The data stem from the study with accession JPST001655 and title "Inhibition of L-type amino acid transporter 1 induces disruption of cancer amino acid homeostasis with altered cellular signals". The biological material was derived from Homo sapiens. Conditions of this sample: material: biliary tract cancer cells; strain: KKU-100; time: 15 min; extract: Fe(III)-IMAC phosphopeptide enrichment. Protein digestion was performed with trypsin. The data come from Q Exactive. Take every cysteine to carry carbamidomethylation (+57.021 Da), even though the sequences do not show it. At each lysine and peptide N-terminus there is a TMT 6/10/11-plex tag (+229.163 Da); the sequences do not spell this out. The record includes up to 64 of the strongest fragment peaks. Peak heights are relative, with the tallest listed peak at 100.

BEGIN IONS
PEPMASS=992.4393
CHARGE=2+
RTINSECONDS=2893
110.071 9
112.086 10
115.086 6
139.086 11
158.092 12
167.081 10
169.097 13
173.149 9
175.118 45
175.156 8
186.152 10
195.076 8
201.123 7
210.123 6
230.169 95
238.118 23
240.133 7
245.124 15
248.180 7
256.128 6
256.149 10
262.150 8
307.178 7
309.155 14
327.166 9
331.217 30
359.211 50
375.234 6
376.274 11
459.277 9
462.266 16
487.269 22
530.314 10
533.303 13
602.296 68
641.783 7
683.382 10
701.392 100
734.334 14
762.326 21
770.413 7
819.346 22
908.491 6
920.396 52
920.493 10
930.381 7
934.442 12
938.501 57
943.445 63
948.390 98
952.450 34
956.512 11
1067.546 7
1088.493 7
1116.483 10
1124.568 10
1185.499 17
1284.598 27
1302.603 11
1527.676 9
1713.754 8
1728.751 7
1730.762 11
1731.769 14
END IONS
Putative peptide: EQDCGEPAS[Phospho]PAASISR
P(correct): 0.99
Precursor error: +1.6 ppm | Matched intensity: 76% | Backbone bonds with an ion: 13 of 15 | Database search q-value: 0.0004 | Protein: Frizzled-6 (FZD6, O60353) | Taxon: Homo sapiens | Order not fixed by the main ion series: P7-A8, P10-A11
Ion assignments: 112.086: Imm-R-NH3; 158.092: y1-NH3; 169.097: int PA; 175.118: y1; 201.123: int SI; 230.169: tag ion; 240.133: int PAA; 245.124: y2-NH3; 262.150: y2; 327.166: int PAAS; 331.217: a1; 359.211: b1; 375.234: y3; 459.277: a2; 462.266: y4; 487.269: b2; 533.303: y5; 602.296: b3; 683.382: y7-H2O; 701.392: y7; 734.334: a4; 762.326: b4; 770.413: y8-H3PO4; 819.346: b5; 920.396: a6; 930.381: b6-H2O; 938.501: y10-H3PO4; 943.445: parent-H3PO4^2; 948.390: b6; 1067.546: y11-H3PO4; 1116.483: b8; 1124.568: y12-H3PO4; 1185.499: b9-H3PO4; 1284.598: y13-H3PO4; 1527.676: y15-H3PO4